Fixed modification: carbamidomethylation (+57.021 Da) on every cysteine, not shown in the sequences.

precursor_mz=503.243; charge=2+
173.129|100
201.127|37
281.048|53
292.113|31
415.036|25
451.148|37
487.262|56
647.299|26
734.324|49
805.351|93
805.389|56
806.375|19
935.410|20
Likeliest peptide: TVASCPNTR 99%
Chemical formula: C39H68N14O15S; Share of listed intensity explained: 60%; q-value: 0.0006; Observed mass: 1004.471 Da; Order not fixed by the main ion series: T1-V2, P6-R9
Interpreted peaks: 173.129: a2, 805.351: y7, 487.262: y4, 734.324: y6, 201.127: b2, 647.299: y5

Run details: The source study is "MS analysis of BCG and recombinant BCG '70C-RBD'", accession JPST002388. The peptides come from proteins digested with trypsin. Measurements were performed with TripleTOF 5600 as the instrument.